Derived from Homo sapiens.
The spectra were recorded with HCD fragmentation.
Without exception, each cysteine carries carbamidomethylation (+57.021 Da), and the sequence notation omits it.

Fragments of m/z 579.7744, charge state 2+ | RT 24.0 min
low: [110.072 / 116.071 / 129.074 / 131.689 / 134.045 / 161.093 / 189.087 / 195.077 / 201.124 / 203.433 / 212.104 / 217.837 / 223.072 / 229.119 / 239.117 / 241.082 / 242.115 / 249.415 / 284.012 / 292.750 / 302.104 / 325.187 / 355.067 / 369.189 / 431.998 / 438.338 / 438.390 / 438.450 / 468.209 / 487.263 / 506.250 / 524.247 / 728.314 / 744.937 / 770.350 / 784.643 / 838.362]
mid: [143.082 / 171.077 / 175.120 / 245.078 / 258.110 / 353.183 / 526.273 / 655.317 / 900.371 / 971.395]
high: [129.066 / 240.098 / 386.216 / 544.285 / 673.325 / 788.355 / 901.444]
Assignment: EQLDEGTPNR [high]
Molecular formula: C46H75N15O20
Share of listed intensity explained: 71%
Neutral mass: 1157.534 Da
Order not shown by the fragments: E1-Q2, P8-N9
Marked peaks: y1 = 175.120 | int LD-CO = 201.124 | int PN = 212.104 | int LD = 229.119 | b2-H2O = 240.098 | b2-NH3 = 241.082 | int DE = 245.078 | b2 = 258.110 | b3-H2O = 353.183 | y3-NH3 = 369.189 | y3 = 386.216 | b4-H2O = 468.209 | y4 = 487.263 | y9-H2O 2+ = 506.250 | y5-H2O = 526.273 | y5 = 544.285 | y6-H2O = 655.317 | y6 = 673.325 | y7-H2O = 770.350 | y7 = 788.355 | y8 = 901.444